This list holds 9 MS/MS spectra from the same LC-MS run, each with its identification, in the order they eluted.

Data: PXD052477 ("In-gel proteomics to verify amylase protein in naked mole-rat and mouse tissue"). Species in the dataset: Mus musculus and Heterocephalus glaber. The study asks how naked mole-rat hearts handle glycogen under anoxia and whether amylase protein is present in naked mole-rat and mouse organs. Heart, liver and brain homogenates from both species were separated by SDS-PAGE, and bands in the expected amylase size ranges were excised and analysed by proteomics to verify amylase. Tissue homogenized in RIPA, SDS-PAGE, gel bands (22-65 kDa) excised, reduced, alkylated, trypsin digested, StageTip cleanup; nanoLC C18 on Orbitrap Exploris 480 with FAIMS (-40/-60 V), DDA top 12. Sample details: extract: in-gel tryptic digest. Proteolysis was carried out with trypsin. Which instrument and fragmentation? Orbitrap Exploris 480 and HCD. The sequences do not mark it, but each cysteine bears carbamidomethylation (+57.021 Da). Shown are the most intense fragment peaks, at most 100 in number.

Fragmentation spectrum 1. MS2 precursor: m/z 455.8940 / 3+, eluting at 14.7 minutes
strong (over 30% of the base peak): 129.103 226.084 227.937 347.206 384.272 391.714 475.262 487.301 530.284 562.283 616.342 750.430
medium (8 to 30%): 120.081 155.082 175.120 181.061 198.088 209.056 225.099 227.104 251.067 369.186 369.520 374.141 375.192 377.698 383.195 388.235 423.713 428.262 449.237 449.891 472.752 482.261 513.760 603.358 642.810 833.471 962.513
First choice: QNPEM(+15.99)FKQTAR
Match confidence: very high, 99%
Other candidates: -
Elemental formula: C57H92N18O19S
Bonds covered: 8 of 10
Residues whose order the peaks leave open: Q1-N2, T9-A10
Labelled peaks:
120.08 imm F
175.12 y1
225.10 b2-H2O
226.08 b2-NH3
347.21 y3
374.14 internal PEM(+15.99)
375.19 y9+++
449.24 y7++
449.89 precursor-H2O+++
475.26 y4
513.76 y8++
530.28 y9-CH4SO++
562.28 y9++
603.36 y5
750.43 y6
833.47 y7-CH4SO
962.51 y8-CH4SO

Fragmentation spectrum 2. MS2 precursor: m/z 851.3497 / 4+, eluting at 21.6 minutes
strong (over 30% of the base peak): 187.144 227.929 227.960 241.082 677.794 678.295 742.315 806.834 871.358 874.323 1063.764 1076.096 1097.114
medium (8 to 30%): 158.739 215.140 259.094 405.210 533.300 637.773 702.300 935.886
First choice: ITDDQEKEEGEEEEEEEGEEEEM(+15.99)TKTER
Match confidence: high, 90%
Other candidates: -
Elemental formula: C133H208N34O68S
Bonds covered: 11 of 27
Protein match: Canopy-like protein 4 (Cnpy4, G5AN18)
Taxon: Heterocephalus glaber
Residues whose order the peaks leave open: D3-E6, K7-E11, G18-T24, T26-R28
Labelled peaks:
187.14 a2
215.14 b2
241.08 internal EE-H2O
259.09 internal EE
405.21 y3
533.30 y4
637.77 b11++
677.79 y11++
678.30 y11++ 13C
702.30 b6
742.32 y12++
806.83 y13++
871.36 y14++
935.89 y15++
1097.11 y27+++

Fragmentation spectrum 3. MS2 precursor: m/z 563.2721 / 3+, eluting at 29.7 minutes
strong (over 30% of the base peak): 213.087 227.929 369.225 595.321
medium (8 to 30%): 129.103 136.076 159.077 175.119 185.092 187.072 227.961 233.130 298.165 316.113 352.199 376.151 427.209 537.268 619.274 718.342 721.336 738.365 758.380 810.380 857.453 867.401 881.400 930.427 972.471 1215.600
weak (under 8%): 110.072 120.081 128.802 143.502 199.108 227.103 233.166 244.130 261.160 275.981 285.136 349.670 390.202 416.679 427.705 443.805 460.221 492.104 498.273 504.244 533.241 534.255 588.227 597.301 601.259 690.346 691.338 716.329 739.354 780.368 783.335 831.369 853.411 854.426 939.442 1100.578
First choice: PDPYDKDVYPEPPR
Match confidence: very high, 99%
Other candidates: -
Elemental formula: C77H110N18O25
Bonds covered: 10 of 13
Protein match: NADH dehydrogenase [ubiquinone] 1 beta subcomplex subunit 10 (Ndufb10, G5BY58)
Taxon: Heterocephalus glaber
Residues whose order the peaks leave open: P1-D2, P3-Y4
Labelled peaks:
136.08 imm Y
175.12 y1
185.09 a2
199.11 internal PE-CO
213.09 b2
227.10 internal PE
244.13 internal DK
298.17 y5++
352.20 y3-NH3
369.23 y3
376.15 internal DPY
498.27 y4
504.24 internal PYDK
588.23 b5
595.32 y5
619.27 internal PYDKD
716.33 b6
718.34 internal PYDKDV
738.37 y12++
758.38 y6
857.45 y7
930.43 b8
972.47 y8
1100.58 y9
1215.60 y10

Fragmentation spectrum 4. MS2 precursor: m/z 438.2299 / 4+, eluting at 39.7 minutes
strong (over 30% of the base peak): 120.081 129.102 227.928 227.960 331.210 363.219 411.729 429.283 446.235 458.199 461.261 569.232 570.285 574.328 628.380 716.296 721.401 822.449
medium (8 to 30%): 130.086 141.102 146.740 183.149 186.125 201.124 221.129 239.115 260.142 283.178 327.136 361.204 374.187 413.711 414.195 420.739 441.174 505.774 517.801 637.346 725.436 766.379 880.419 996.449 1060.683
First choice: THSDQFLVTFKDVGR
Match confidence: very high, 99%
Other candidates: -
Elemental formula: C78H120N22O24
Bonds covered: 10 of 14
Residues whose order the peaks leave open: T1-H2, S3-D4, V13-R15
Labelled peaks:
120.08 imm F
201.12 internal VT
239.12 b2
331.21 y3
361.20 y6++
411.73 y7++
441.17 b4
446.24 y4
461.26 y8++
517.80 y9++
569.23 b5
574.33 y5
716.30 b6
721.40 y6
822.45 y7

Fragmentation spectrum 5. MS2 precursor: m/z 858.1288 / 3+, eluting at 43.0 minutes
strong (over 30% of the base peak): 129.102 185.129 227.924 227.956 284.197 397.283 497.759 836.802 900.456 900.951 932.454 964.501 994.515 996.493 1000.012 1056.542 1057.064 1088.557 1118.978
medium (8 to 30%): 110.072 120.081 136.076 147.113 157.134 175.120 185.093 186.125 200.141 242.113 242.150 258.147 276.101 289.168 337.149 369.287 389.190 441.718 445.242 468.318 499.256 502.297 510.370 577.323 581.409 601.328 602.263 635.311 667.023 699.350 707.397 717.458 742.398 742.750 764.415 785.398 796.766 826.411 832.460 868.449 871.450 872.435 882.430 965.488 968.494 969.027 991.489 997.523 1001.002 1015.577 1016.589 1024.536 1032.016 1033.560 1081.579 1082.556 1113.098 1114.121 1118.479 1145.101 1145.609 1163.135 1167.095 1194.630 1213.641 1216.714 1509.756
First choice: ALVILAKGAEEM(+15.99)ETVIPVDVM(+15.99)RR
Match confidence: high, 90%
Other candidates: -
Elemental formula: C111H194N30O35S2
Bonds covered: 9 of 22
Residues whose order the peaks leave open: A1-L2, G8-E13, T14-D19, V20-R22
Labelled peaks:
157.13 a2
175.12 y1
185.13 b2
284.20 b3
289.17 y4++
369.29 a4
397.28 b4
510.37 b5
577.32 y4
581.41 b6
601.33 y10++
836.80 precursor-CH4SO+++
871.45 y7-NH3
900.46 y16-CH4SO++
900.95 y16-CH4SO++ 13C
932.45 y16++
964.50 y17-CH4SO++
996.49 y17++
1000.01 y18-CH4SO++
1032.02 y18++
1088.56 y19++
1113.10 b21-NH3++
1145.10 y20++
1145.61 y20++ 13C
1194.63 y21++

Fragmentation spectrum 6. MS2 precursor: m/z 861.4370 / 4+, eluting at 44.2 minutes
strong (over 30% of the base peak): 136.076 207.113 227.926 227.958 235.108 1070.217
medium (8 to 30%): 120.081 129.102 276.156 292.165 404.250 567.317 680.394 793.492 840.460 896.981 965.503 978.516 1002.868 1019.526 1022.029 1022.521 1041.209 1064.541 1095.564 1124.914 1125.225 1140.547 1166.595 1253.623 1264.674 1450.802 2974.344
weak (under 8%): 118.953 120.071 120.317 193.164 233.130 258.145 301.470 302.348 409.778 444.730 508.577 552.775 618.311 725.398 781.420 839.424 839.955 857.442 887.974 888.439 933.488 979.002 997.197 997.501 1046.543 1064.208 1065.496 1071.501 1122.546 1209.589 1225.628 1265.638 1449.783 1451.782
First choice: AYSDLSRPYSLFSYNTQGKDNELLLYKEK
Match confidence: very high, 99%
Other candidates: -
Elemental formula: C156H236N38O50
Bonds covered: 16 of 28
Protein match: Pentraxin family member (Apcs, G5BWM2)
Taxon: Heterocephalus glaber
Residues whose order the peaks leave open: A1-Y2, L5-S10, T16-Q17, G18-K19, D20-L23, E28-K29
Labelled peaks:
120.08 imm F
129.10 y1-H2O
136.08 imm Y
207.11 a2
235.11 b2
258.15 y2-H2O
276.16 y2
292.17 internal YK
404.25 y3
567.32 y4
618.31 b11-H2O++
680.39 y5
725.40 y12++
793.49 y6
839.96 y14++
840.46 y14++ 13C
887.97 y15-H2O++
896.98 y15++
978.52 y16++
1002.87 y25+++
1022.03 y17++
1041.21 y26+++
1070.22 y27+++
1095.56 y18++
1122.55 b10-H2O
1140.55 b10
1225.63 a11
1253.62 b11
1264.67 y10
1449.78 y12

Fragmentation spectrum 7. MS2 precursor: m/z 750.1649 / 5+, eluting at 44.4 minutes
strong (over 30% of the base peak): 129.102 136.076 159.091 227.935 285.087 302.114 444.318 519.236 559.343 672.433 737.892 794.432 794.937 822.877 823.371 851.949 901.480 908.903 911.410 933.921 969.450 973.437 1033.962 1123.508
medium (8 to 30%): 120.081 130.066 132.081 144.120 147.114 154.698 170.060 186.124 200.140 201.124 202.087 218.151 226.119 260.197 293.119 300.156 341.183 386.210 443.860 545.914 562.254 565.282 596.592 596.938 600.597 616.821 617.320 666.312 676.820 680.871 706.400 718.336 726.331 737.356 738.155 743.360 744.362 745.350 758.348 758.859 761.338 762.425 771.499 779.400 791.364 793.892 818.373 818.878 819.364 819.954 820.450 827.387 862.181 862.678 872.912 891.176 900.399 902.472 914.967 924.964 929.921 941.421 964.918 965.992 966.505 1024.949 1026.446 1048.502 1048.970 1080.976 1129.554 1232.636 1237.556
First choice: WDPDKTGDKPHM(+15.99)QTYEVDLNKCGPM(+15.99)VLDALIK
Match confidence: high, 90%
Other candidates: -
Elemental formula: C163H256N42O53S3
Bonds covered: 15 of 31
Protein match: Succinate dehydrogenase [ubiquinone] iron-sulfur subunit, mitochondrial (Sdhb, G5BZN6)
Taxon: Heterocephalus glaber
Residues whose order the peaks leave open: W1-D2, P3-Y15, C22-G23, P24-M25, A29-L30
Labelled peaks:
129.10 y1-H2O
136.08 imm Y
147.11 y1
159.09 imm W
260.20 y2
300.16 internal LDA
302.11 b2
341.18 internal PDK
444.32 y4
559.34 y5
562.25 b10-NH3++
616.82 y11++
617.32 y11++ 13C
672.43 y6
680.87 y12++
737.89 y13++
758.35 b19+++
771.50 y7
794.43 y14++
794.94 y14++ 13C
818.37 b14-H2O++
818.88 b14-H2O++ 13C
819.95 y15-CH4SO++
820.45 y15-CH4SO++ 13C
851.95 y15++
900.40 b15-NH3++
901.48 y16++
908.90 b15++
911.41 b23+++
964.92 b16-NH3++
965.99 y17++
1026.45 b9-NH3
1123.51 b10-NH3
1232.64 y11

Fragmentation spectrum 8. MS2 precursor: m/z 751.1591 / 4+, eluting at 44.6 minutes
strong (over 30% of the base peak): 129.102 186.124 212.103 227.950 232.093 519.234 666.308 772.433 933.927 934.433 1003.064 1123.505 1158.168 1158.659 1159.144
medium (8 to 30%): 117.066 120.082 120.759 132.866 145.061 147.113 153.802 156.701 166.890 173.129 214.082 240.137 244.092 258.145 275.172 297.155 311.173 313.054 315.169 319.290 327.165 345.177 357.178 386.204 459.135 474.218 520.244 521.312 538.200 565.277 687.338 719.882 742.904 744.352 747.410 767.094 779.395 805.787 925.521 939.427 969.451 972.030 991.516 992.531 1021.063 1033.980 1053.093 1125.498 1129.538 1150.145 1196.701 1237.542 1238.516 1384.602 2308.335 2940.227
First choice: SGSLENVPNVGVNKNIFLKDQNIFVQK
Match confidence: high, 90%
Other candidates: -
Elemental formula: C134H217N37O41
Bonds covered: 10 of 26
Residues whose order the peaks leave open: S1-G2, N6-V7, P8-V10, G11-K19, D20-I23, F24-V25
Labelled peaks:
117.07 a2
120.08 imm F
129.10 y1-H2O
145.06 b2
147.11 y1
214.08 b3-H2O
232.09 b3
258.15 y2-NH3
275.17 y2
311.17 internal NVP
327.17 b4-H2O
345.18 b4
357.18 internal LEN
474.22 b5
521.31 y4
687.34 b7
772.43 y20+++
991.52 y8
1003.06 y17++
Probably mixed in: GKEAPFTHFNPSCLFPSCR, 3+, precursor 751.35. Ions: b2 186.12, b3 315.17, b4 386.20, y4 519.23, y5 666.31, y9 1123.51, b10 1129.54, y10 1237.54

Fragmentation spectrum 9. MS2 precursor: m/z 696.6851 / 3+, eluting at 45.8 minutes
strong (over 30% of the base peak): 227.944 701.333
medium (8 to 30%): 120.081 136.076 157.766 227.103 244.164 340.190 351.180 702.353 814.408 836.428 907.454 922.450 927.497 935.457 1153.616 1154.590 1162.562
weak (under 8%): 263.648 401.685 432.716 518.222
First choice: RHPYFYAPELLYYAER
Match confidence: high, 90%
Other candidates: -
Elemental formula: C101H138N24O25
Bonds covered: 6 of 15
Residues whose order the peaks leave open: R1-F5, P8-E9, Y12-R16
Labelled peaks:
120.08 imm F
136.08 imm Y
340.19 internal PEL
351.18 b5++
432.72 b6++
701.33 y5
814.41 y6
927.50 y7
935.46 b7